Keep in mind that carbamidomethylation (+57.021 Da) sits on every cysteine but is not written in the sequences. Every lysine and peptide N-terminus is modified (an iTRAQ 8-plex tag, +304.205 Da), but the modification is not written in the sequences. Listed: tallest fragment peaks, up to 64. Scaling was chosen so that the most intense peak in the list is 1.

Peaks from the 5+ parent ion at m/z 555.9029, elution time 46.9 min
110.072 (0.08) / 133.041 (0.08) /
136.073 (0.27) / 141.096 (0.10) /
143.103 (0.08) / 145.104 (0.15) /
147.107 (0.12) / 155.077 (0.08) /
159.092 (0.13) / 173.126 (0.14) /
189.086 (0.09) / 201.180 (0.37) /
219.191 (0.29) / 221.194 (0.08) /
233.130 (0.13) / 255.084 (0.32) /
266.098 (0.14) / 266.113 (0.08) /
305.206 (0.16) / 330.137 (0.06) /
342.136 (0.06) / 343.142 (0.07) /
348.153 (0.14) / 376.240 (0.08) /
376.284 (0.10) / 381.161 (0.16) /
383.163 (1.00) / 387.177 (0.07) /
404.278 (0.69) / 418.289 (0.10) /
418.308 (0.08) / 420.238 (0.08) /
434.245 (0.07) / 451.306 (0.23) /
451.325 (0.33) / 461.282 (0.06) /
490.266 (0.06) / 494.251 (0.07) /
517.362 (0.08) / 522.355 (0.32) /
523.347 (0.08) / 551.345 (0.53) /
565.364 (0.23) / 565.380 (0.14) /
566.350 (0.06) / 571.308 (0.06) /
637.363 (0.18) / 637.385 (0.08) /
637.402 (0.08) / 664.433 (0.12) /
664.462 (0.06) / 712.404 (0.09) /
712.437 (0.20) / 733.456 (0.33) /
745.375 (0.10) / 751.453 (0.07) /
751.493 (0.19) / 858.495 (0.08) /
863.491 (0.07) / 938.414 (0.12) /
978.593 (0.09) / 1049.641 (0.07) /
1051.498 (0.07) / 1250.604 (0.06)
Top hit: VFLSLGGAVGPYSLCSPEDAK (prob. 99%)
Mods: only the fixed ones
Chemical formula: C111[13C]14H199N29[15N]2O37S
Calculated mass: 2774.4774 Da
Precursor error: +0.2 ppm
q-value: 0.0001
Measured neutral mass: 2774.478 Da
Residues the ladder does not order: L5-G7, V9-S16, P17-E18
Annotated peaks: 451.325: y1, 522.355: y2, 637.385: y3, 863.491: y5, 404.278: b1, 551.345: b2, 664.433: b3, 751.453: b4, 978.593: b7, 1049.641: b8, 733.456: b4-H2O, 376.284: a1, 523.347: a2, 348.153: internal PYS

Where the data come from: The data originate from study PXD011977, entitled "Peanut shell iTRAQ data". The sample comes from Arachis hypogaea. The protease used was trypsin. These spectra were measured on TripleTOF 5600.